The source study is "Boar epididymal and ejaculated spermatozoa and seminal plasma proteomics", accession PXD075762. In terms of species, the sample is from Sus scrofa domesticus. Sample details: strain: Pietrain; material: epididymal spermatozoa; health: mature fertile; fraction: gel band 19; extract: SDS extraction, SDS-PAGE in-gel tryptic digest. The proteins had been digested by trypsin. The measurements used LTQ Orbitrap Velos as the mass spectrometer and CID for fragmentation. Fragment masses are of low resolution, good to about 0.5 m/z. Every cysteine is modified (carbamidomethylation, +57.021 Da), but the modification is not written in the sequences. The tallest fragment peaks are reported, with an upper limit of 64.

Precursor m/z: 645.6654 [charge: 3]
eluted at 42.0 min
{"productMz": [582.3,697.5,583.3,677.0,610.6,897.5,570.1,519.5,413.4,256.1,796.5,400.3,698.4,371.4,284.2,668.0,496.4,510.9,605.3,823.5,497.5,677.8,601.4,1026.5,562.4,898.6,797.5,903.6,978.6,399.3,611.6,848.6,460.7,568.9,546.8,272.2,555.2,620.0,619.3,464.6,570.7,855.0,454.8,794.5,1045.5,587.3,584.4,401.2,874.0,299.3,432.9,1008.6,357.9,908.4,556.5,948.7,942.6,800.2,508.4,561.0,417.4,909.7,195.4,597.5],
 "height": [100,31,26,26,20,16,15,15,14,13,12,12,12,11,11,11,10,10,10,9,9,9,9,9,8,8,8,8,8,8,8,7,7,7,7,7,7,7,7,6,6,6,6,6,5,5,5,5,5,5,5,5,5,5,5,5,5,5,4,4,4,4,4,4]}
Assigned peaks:
y2+ +PR: 272.2
y3+ +V: 371.4
y5+ +PN: 582.3
y6+ +D: 697.5
y7+ +V: 796.5
y8+ +T: 897.5
y9+ +E: 1026.5
y15++: 903.6
b3+ +KRN: 399.3
b4+ +P: 496.4
b7++ +EPW: 454.8
b8++ +E: 519.5
b9++ +T: 570.1
b10+++ +V: 413.4
b11++ +D: 677.0
y9-H2O+: 1008.6
b10-H2O++: 610.6
b11-H2O++: 668.0
y5+ iso1: 583.3
y6+ iso1: 698.4
y7+ iso1: 797.5
y8+ iso1: 898.6
Putative IDs:
- KRNPEPWETVDPNVPR with an M+1 precursor | 85%
Elemental formula: C85H132N26O26
Calculated mass: 1932.9806 Da
Backbone bonds with an ion: 10 of 15